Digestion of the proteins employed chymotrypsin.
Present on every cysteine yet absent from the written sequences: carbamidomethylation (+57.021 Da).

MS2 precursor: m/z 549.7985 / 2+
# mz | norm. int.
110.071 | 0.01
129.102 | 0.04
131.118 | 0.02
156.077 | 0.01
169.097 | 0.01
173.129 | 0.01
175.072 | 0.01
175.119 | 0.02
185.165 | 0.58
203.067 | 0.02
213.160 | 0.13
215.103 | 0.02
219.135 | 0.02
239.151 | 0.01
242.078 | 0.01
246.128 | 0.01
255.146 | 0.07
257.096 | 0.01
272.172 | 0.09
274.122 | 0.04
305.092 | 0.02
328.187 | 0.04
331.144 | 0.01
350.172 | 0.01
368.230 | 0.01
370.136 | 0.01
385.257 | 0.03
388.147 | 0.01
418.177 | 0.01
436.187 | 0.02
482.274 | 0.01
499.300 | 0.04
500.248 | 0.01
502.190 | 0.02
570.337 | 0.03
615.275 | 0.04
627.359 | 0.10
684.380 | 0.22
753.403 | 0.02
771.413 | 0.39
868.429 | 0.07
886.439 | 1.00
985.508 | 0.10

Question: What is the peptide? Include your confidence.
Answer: LVDSGGANLPR, 0.99

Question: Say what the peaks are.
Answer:
ion	m/z
y1 +R	175.119
y2 +P	272.172
y3 +L	385.257
y4 +N	499.300
y5 +A	570.337
y6 +G	627.359
y7 +G	684.380
y8 +S	771.413
y9 +D	886.439
y10 +V	985.508
b2 +LV	213.160
b3 +D	328.187
y2-17	255.146
y3-17	368.230
y4-17	482.274
y8-18	753.403
y9-18	868.429
a2	185.165
int DS-28	175.072
int DS	203.067
int VD	215.103